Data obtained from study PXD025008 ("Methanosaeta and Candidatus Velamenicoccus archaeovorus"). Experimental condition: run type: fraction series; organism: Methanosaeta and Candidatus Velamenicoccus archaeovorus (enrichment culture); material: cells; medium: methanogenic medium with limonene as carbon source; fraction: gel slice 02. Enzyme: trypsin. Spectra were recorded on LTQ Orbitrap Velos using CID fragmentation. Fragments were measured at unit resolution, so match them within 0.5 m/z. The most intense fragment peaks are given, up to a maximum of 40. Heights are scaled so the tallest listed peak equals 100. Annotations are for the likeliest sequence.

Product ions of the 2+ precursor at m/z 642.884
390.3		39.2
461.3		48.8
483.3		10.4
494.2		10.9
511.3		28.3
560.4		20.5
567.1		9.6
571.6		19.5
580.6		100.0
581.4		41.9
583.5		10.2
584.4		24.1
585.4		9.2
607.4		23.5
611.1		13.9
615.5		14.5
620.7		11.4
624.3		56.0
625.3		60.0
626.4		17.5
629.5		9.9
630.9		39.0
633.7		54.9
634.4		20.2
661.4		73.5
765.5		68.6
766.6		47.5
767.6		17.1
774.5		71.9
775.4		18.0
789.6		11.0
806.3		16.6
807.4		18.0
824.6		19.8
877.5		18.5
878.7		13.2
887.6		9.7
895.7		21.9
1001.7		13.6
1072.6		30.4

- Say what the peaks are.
  390.3 (y4), 461.3 (y5 +A), 560.4 (y6 +V), 661.4 (y7 +T), 774.5 (y8 +L), 887.6 (y9 +L), 1001.7 (y10 +N), 1072.6 (y11 +A), 511.3 (b5), 624.3 (b6 +L), 824.6 (b8 +TV), 895.7 (b9 +A), 607.4 (b6-17), 877.5 (b9-18), 483.3 (a5), 633.7 (prec-18^2), 775.4 (y8 iso1), 878.7 (b9-18 iso1)

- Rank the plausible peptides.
  * LVANLLTVAGASR - 99%